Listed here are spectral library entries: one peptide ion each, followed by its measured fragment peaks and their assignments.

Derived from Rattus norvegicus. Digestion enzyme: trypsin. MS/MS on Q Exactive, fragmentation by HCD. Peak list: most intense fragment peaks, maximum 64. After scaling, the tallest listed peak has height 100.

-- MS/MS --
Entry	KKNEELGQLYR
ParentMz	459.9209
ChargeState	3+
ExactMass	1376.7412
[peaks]
143.117 9 = LG-CO internal
147.113 18
158.093 10 = y1-NH3
169.061 7
171.113 8 = LG internal
175.119 48 = y1
183.113 6
186.088 16 = GQ internal
186.124 4 = b3++
187.144 5
195.113 4
197.129 12
199.181 5
201.124 10
215.140 5
216.098 6 = NE-CO internal
226.083 4 = NE-H2O internal
226.118 5
229.119 5
230.151 4
232.140 6
244.093 13 = NE internal
249.159 5
260.196 5
262.150 6
299.171 9 = LGQ internal
300.799 7
321.156 10 = y2-NH3
331.179 6
338.182 43 = y2
340.192 6
349.195 8
357.711 12
434.236 6 = y3-NH3
450.746 4
451.267 59 = y3
482.272 5 = b4-H2O
500.286 5 = b4
528.276 9
562.303 19 = y4-NH3
563.299 6
570.321 5
574.767 5
579.324 30 = y4
589.367 7
594.282 4
601.317 7
611.317 4 = b5-H2O
612.298 9 = b5-NH3
619.319 33 = y5-NH3
620.314 9
629.323 15 = b5
636.346 100 = y5
636.466 4
641.352 7
657.316 7
686.344 4
706.318 4
725.368 5
742.406 8 = b6
749.430 17 = y6
772.402 6
790.413 4
799.429 6 = b7
Chance of being right: 99%

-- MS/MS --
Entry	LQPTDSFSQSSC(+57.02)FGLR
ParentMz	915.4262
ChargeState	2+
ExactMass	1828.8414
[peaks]
147.112 5
171.113 16 = GL internal
173.128 3
175.119 24 = y1
176.514 4
199.108 17 = PT internal
206.958 4
207.112 5
208.097 11
225.124 18 = b2-NH3
227.176 4
242.150 51 = b2
296.125 11 = PTD-H2O internal
300.815 14
314.135 33 = PTD internal
345.222 9 = y3
347.279 4
359.960 4
383.155 7
401.166 20 = PTDS internal
446.240 6
492.292 6 = y4
520.240 7
530.222 8
548.241 9
550.262 4
635.271 6
652.320 10 = y5
739.357 19 = y6
740.349 5
786.356 6
794.848 21 = y14++
795.361 18
826.385 37 = y7
954.442 17 = y8
1041.476 52 = y9
1043.464 7
1188.549 25 = y10
1275.582 26 = y11
1311.657 5
1390.600 31 = y12
1491.648 16 = y13
1501.617 5
1570.691 9 = y14-H2O
1571.661 7 = y14-NH3
1588.704 100 = y14
Chance of being right: 99%

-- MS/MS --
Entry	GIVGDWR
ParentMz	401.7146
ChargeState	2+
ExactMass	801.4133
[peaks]
141.102 2
142.065 2
143.105 3
143.108 2
143.118 93 = a2
143.131 3
147.113 9
157.097 3 = VG internal
157.110 2 = y1-H2O
158.093 7 = y1-NH3
159.077 5
159.092 5 = W immonium
171.113 22 = b2
173.129 2
175.119 43 = y1
183.113 3
185.129 2
185.164 4
187.087 3
187.106 2
187.145 2
197.129 4
199.181 4
201.124 5
207.735 2
212.877 3
215.138 3
218.151 3
225.159 2
226.118 2
227.106 2
227.176 3
228.135 3
230.060 10
234.056 2
244.166 4
272.130 2
284.109 3
286.087 3
296.095 2
300.794 3
303.209 2
312.139 15
312.177 3
324.139 7
342.149 63
344.172 4 = y2-NH3
361.198 100 = y2
458.314 2
476.225 5 = y3
533.246 36 = y4
570.289 2
616.342 3
632.315 51 = y5
Chance of being right: 98%